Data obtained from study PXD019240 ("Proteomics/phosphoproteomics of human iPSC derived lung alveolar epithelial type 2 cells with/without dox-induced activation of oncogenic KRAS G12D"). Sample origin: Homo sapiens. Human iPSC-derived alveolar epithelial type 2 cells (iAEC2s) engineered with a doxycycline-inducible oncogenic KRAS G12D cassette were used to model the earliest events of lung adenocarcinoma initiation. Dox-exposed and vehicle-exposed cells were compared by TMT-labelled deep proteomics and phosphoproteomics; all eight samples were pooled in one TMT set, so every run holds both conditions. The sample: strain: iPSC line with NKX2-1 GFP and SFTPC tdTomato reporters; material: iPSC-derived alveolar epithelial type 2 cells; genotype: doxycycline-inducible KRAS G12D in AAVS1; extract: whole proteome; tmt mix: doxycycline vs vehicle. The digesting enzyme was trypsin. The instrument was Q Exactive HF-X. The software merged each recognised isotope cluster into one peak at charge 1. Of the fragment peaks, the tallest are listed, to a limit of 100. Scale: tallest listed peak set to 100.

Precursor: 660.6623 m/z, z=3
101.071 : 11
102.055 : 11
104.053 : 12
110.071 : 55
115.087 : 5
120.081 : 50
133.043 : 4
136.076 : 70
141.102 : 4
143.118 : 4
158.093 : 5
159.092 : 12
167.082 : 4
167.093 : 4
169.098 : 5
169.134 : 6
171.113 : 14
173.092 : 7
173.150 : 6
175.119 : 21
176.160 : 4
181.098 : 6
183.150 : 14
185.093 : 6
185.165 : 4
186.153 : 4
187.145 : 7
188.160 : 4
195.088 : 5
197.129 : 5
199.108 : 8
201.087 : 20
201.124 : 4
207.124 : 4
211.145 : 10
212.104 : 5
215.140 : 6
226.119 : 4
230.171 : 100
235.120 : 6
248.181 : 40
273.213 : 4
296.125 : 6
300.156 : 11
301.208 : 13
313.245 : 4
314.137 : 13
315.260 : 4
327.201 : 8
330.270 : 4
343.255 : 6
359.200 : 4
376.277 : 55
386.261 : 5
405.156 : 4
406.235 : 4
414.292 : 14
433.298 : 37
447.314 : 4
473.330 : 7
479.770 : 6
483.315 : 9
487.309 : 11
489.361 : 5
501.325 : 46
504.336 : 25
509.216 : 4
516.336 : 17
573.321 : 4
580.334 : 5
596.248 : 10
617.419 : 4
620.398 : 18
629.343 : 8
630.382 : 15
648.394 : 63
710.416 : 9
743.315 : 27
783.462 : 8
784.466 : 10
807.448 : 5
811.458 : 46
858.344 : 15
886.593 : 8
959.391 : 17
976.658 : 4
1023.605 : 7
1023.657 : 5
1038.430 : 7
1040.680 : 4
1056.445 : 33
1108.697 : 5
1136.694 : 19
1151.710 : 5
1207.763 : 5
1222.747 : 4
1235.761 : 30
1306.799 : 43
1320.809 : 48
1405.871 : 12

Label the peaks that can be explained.
y1 (175.119) | y4 (509.216) | y5 (596.248) | y6 (743.315) | y7 (858.344) | y8 (959.391) | y9 (1056.445) | b1 (301.208) | b2 (414.292) | b3 (501.325) | b4 (648.394) | b5 (811.458) | y1-NH3 (158.093) | y3-NH3 (405.156) | y9-H2O (1038.430) | b3-H2O (483.315) | b4-H2O (630.382) | a1 (273.213) | a3 (473.330) | a4 (620.398) | a5 (783.462) | internal-PTD-H2O (296.125) | internal-PTD (314.137) | imm F (120.081) | imm C(cam) (133.043) | imm Y (136.076) | whole tag (230.171)

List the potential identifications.
(+229.16)-ALSFYIPTDFSSC(+57.02)SR
Assignment confidence: very high, 99%

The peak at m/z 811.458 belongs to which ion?
m/z 811.458 = b5; the first 5 residues (ALSFY), charge 1+.